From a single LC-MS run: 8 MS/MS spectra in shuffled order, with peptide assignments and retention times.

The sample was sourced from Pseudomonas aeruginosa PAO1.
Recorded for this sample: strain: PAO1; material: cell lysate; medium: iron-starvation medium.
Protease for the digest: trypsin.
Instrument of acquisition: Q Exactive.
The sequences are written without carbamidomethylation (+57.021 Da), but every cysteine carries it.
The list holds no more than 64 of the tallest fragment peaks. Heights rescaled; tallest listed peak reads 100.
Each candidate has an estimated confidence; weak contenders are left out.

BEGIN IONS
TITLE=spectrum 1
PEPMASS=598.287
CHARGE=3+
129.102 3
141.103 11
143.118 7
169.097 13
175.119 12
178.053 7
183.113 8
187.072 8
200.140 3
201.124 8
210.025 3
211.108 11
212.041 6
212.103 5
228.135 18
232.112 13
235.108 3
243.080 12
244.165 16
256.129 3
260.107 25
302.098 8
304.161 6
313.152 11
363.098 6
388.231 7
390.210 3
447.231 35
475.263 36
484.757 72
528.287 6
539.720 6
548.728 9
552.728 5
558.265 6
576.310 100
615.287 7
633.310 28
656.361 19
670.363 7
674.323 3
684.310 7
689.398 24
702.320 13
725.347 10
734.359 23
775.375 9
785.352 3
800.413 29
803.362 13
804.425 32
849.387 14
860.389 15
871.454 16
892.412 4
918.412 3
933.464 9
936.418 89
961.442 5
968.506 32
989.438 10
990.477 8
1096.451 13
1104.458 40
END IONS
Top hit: GATRGDGSTGEDITSNVR (confidence 99%)
Identified fragments: 175.119 is y1, 388.231 is y3, 475.263 is y4, 576.310 is y5, 689.398 is y6, 804.425 is y7, 933.464 is y8, 990.477 is y9, 558.265 is b6, 615.287 is b7, 702.320 is b8, 803.362 is b9, 860.389 is b10, 989.438 is b11, 1104.458 is b12, 552.728 is b12++, 212.103 is b3-H2O, 684.310 is b8-H2O, 785.352 is b9-H2O, 674.323 is a8, 775.375 is a9, 961.442 is a11, 302.098 is internal GED
Further peaks fit a co-eluting peptide: VCSDTWGGSAR, charge 2, m/z 598.26; its peaks: 260.107 is b2, 390.210 is y4, 447.231 is y5, 633.310 is y6, 734.359 is y7, 849.387 is y8, 936.418 is y9, 1096.451 is y10
RT (min): 50.0

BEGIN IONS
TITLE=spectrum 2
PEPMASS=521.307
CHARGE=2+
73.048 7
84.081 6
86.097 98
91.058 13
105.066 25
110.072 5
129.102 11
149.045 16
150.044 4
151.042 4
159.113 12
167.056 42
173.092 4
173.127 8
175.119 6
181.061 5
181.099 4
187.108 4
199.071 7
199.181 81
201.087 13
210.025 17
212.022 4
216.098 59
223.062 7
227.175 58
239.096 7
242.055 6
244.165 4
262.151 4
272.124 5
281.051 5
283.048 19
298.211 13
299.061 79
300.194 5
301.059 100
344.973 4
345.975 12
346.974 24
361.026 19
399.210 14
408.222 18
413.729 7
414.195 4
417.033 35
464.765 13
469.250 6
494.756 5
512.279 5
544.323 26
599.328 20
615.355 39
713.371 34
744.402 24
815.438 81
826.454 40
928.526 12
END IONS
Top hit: ILAEAGSRPK (confidence 99%)
Identified fragments: 244.165 is y2, 544.323 is y5, 615.355 is y6, 744.402 is y7, 815.438 is y8, 408.222 is y8++, 928.526 is y9, 464.765 is y9++, 227.175 is b2, 298.211 is b3, 129.102 is y1-H2O, 399.210 is y8-H2O++, 199.181 is a2, 216.098 is internal AGS, 272.124 is internal AEA, 84.081 is Imm-K-NH3, 86.097 is Imm-L/I
RT (min): 33.9

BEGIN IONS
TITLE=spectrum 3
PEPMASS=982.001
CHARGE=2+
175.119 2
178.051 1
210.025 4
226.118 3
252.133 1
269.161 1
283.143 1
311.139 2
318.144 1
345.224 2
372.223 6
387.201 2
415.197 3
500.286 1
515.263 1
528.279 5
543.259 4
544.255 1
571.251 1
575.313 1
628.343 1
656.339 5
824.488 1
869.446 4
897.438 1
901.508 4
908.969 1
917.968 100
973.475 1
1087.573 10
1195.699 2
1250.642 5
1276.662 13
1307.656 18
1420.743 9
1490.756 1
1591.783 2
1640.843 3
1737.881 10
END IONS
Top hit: GAPPGYIGYGEGGVLTEAVR (confidence 99%)
Identified fragments: 175.119 is y1, 345.224 is y3, 575.313 is y5, 901.508 is y9, 1087.573 is y11, 1250.642 is y12, 1307.656 is y13, 1420.743 is y14, 1737.881 is y17, 869.446 is y17++, 917.968 is y18++, 226.118 is b3, 543.259 is b6, 656.339 is b7, 908.969 is y18-H2O++, 515.263 is a6, 628.343 is a7, 252.133 is internal PPG, 318.144 is internal PGY, 415.197 is internal PPGY, 528.279 is internal PPGYI
RT (min): 105.4

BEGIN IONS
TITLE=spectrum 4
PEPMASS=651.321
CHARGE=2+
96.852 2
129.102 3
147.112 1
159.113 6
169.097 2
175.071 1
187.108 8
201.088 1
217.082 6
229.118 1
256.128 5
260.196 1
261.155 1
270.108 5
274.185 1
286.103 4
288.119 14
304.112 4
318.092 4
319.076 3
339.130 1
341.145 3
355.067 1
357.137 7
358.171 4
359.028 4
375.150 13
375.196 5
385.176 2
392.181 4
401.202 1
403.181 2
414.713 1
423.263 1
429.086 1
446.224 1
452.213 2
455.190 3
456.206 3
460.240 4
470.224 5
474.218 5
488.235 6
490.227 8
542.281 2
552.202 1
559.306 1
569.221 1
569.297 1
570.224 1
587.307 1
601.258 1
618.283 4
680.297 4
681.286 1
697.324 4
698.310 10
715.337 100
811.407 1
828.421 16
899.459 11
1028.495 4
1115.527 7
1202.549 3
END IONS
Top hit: VSSEALPQDNNK (confidence 99%)
Identified fragments: 147.112 is y1, 261.155 is y2, 375.196 is y3, 490.227 is y4, 618.283 is y5, 715.337 is y6, 358.171 is y6++, 828.421 is y7, 414.713 is y7++, 899.459 is y8, 1028.495 is y9, 1115.527 is y10, 1202.549 is y11, 187.108 is b2, 403.181 is b4, 474.218 is b5, 587.307 is b6, 129.102 is y1-H2O, 601.258 is y5-NH3, 697.324 is y6-H2O, 698.310 is y6-NH3, 169.097 is b2-H2O, 256.128 is b3-H2O, 385.176 is b4-H2O, 456.206 is b5-H2O, 569.297 is b6-H2O, 159.113 is a2, 446.224 is a5, 559.306 is a6, 175.071 is internal SS, 201.088 is internal EA, 217.082 is internal SE, 270.108 is internal SEA-H2O, 286.103 is internal SSE-H2O, 288.119 is internal SEA, 304.112 is internal SSE, 341.145 is internal PQD, 375.150 is internal SSEA, 401.202 is internal SEAL, 455.190 is internal PQDN
RT (min): 40.6

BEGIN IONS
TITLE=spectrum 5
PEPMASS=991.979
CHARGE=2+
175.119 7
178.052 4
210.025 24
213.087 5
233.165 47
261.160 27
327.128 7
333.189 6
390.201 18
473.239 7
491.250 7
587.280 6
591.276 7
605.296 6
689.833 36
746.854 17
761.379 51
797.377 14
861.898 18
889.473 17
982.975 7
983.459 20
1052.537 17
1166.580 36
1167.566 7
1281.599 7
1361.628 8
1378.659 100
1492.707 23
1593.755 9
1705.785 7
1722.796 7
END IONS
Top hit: FIETNPDNYKGIEESAR (confidence 99%)
Identified fragments: 175.119 is y1, 333.189 is y3, 591.276 is y5, 761.379 is y7, 889.473 is y8, 1052.537 is y9, 1166.580 is y10, 1281.599 is y11, 1378.659 is y12, 689.833 is y12++, 1492.707 is y13, 746.854 is y13++, 1593.755 is y14, 797.377 is y14++, 1722.796 is y15, 861.898 is y15++, 261.160 is b2, 390.201 is b3, 491.250 is b4, 605.296 is b5, 1361.628 is y12-NH3, 473.239 is b4-H2O, 587.280 is b5-H2O, 233.165 is a2, 982.975 is precursor-H2O++, 983.459 is precursor-NH3++, 213.087 is internal PD, 327.128 is internal NPD
RT (min): 82.7

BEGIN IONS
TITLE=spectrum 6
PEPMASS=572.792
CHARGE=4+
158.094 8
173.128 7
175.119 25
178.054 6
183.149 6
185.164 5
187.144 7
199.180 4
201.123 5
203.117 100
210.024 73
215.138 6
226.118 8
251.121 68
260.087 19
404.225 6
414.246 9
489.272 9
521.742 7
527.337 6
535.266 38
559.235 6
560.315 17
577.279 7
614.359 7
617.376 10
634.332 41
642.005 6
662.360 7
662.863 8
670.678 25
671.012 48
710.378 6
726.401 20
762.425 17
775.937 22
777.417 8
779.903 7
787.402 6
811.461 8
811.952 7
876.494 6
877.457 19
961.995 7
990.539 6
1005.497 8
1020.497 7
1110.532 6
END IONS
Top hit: FMSGDEAVKYGLIDKVMTQR (confidence 99%)
Identified fragments: 175.119 is y1, 404.225 is y3, 535.266 is y4, 634.332 is y5, 762.425 is y6, 877.457 is y7, 990.539 is y8, 662.360 is y11++, 726.401 is y12++, 775.937 is y13++, 811.461 is y14++, 961.995 is y17++, 670.678 is y18+++, 158.094 is y1-NH3, 251.121 is a2, 260.087 is internal SGD, 662.863 is y11++ iso1, 671.012 is y18+++ iso1
RT (min): 124.8

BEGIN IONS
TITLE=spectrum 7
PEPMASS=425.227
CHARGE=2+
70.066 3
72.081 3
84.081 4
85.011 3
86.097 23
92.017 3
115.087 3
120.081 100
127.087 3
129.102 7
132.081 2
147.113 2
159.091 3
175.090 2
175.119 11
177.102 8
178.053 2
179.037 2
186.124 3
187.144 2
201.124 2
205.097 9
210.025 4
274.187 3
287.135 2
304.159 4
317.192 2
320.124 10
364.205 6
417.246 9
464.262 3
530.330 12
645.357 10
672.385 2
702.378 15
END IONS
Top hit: FGDLLER (confidence 99%)
Identified fragments: 175.119 is y1, 304.159 is y2, 417.246 is y3, 530.330 is y4, 645.357 is y5, 702.378 is y6, 205.097 is b2, 320.124 is b3, 287.135 is y2-NH3, 177.102 is a2, 86.097 is Imm-L/I, 120.081 is Imm-F
RT (min): 79.0

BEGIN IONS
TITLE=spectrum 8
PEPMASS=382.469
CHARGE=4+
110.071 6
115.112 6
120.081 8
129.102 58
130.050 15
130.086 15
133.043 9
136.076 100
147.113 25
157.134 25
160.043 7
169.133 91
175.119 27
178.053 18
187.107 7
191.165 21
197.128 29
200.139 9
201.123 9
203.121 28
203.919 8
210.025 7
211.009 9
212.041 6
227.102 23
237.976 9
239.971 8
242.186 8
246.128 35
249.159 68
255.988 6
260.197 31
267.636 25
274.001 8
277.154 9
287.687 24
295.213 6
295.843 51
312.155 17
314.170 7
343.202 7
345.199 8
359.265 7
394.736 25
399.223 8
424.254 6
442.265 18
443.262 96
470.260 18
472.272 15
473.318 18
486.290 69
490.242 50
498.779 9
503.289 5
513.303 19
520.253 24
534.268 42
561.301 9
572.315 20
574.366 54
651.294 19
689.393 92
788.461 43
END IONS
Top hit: AKLEAEPVDTGLRK (confidence 98%)
Identified fragments: 147.113 is y1, 473.318 is y4, 574.366 is y5, 287.687 is y5++, 689.393 is y6, 345.199 is y6++, 788.461 is y7, 394.736 is y7++, 443.262 is y8++, 295.843 is y8+++, 200.139 is b2, 442.265 is b4, 513.303 is b5, 129.102 is y1-H2O, 130.086 is y1-NH3, 498.779 is y9-H2O++, 295.213 is b3-H2O, 424.254 is b4-H2O, 312.155 is internal PVD, 314.170 is internal LEA
RT (min): 63.7